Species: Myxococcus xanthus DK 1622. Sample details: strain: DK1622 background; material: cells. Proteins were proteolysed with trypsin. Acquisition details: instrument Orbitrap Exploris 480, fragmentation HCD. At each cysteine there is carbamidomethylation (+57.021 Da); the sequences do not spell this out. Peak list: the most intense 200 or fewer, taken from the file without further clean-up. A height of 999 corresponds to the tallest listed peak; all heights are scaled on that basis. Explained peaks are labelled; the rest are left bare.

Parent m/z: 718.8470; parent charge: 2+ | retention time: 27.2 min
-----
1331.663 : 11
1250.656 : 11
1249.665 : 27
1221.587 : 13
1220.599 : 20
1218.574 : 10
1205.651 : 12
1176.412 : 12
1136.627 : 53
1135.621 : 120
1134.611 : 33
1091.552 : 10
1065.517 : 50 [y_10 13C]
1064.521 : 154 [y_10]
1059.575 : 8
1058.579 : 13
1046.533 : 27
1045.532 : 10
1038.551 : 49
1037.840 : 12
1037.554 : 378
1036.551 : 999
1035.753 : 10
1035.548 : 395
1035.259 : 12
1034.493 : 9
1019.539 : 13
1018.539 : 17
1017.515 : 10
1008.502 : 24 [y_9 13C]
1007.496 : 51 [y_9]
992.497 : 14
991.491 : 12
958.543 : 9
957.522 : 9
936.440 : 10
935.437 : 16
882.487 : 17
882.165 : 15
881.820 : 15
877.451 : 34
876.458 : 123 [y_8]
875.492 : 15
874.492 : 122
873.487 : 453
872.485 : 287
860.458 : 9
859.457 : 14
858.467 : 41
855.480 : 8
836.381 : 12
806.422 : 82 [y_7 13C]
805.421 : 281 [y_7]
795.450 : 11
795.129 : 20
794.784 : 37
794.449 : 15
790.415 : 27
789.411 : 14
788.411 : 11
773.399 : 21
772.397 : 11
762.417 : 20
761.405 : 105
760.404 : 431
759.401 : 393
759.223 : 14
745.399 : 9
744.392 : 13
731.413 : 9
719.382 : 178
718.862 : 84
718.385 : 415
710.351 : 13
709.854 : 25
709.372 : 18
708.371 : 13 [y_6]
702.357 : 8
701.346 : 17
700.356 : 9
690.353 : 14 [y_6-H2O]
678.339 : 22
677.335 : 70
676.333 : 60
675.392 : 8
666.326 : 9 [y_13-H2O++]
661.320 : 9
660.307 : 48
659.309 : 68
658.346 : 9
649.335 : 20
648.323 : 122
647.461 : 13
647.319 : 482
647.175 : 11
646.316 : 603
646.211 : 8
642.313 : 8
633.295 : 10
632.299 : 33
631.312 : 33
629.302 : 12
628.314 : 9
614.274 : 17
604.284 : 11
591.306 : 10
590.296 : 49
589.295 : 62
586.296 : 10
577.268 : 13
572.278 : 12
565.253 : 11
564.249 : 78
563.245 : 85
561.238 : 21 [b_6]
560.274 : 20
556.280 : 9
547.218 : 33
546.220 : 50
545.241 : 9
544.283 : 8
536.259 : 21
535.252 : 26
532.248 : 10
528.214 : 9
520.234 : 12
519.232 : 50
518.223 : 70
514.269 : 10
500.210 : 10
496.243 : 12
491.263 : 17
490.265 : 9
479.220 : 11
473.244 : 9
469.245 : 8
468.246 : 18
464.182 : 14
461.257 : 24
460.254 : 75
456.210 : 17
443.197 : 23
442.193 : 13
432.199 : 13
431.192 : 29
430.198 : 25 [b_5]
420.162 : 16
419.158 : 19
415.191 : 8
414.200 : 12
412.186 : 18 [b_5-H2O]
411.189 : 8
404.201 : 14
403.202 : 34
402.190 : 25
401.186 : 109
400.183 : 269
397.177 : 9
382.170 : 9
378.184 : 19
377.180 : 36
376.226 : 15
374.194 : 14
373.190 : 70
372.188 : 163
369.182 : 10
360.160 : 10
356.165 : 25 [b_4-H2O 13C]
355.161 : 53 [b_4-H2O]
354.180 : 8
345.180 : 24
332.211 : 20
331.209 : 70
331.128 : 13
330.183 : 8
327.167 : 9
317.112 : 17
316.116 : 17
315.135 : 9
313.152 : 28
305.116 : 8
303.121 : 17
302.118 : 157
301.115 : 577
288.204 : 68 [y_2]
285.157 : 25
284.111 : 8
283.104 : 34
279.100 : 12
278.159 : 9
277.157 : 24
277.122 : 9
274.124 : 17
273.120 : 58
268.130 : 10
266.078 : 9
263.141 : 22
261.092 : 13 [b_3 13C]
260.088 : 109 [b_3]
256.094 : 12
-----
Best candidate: SGDIGMAPGTFDLR [0.90]
PTMs: none
Chemical formula: C61H97N17O21S
Theoretical neutral mass: 1435.6766 Da
Explained intensity: 10%
Bonds covered: 7 of 13
Protein match: Tat (Twin-arginine translocation) pathway signal sequence domain protein (MXAN_1003, Q1DDK9)
Probably co-isolated: DANVYLIGEEVGR/2 at m/z 717.86, with 301.115 -> b_3, 331.209 -> y_3, 400.183 -> b_4, 460.254 -> y_4, 563.245 -> b_5, 589.295 -> y_5, 646.316 -> y_6, 676.333 -> b_6, 759.401 -> y_7, 789.411 -> b_7, 872.485 -> y_8, 1035.548 -> y_9, 1134.611 -> y_10